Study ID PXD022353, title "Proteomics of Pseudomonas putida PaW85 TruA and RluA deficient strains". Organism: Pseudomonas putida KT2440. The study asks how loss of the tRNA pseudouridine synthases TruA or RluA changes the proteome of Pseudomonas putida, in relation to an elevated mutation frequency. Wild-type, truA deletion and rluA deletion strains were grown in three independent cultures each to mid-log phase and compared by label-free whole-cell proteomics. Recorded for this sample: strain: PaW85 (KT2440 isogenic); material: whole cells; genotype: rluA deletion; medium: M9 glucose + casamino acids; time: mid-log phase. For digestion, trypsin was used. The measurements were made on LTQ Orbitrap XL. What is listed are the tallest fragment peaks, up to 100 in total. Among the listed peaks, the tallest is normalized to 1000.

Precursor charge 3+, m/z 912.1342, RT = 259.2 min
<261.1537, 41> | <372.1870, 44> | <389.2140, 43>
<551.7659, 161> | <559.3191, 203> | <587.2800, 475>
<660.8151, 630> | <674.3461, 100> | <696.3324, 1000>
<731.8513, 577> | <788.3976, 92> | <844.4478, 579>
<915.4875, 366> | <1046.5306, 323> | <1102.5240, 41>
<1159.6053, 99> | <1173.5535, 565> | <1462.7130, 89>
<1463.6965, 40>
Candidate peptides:
  FPDPSANPYLAFAALLMAGLDGIQNK (85%)
  something unlisted (15%)
Mods: none
Chemical formula: C126H192N30O36S
Error: -1.0 ppm
Bonds covered: 11 of 25
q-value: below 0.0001
Protein's organism: Pseudomonas putida
Observed mass: 2733.381 Da
Stretches of unproven order: F1-L10, F12-A14, G19-L20, G22-I23, N25-K26
Fragment matches:
* 261.1537 = y2
* 372.1870 = y3-17
* 389.2140 = y3
* 559.3191 = y5
* 674.3461 = y6
* 844.4478 = y8
* 915.4875 = y9
* 1046.5306 = y10
* 1102.5240 = b10
* 1159.6053 = y11
* 1173.5535 = b11
* 1462.7130 = b14